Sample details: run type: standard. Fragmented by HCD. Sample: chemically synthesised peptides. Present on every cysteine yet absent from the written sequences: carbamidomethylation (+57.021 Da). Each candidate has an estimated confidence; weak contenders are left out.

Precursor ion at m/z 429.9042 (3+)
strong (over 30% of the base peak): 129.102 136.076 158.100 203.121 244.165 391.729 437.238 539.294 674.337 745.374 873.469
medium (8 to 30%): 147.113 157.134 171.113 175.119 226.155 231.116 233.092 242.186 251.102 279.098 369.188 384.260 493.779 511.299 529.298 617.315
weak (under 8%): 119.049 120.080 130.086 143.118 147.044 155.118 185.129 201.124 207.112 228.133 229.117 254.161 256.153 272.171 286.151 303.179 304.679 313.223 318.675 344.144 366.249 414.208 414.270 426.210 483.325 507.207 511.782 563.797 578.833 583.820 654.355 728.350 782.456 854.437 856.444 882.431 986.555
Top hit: MVALKAGWQQR (confidence 99%)
PTMs: none | Backbone bonds with an ion: 9 of 10 | Precursor neutral mass: 1286.691 Da | Order not fixed by the main ion series: W8-Q9
Identified fragments:
175.119,y1
303.179,y2
617.315,y4
674.337,y5
745.374,y6
873.469,y7
437.238,y7²⁺
986.555,y8
493.779,y8²⁺
529.298,y9²⁺
578.833,y10²⁺
231.116,b2
272.171,b5²⁺
286.151,y2-NH3
414.208,y3-NH3
728.350,y6-NH3
856.444,y7-NH3
203.121,a2
143.118,internal VA-CO
157.134,internal AL-CO
171.113,internal VA
185.129,internal AL
242.186,internal LK
313.223,internal ALK
384.260,internal ALKA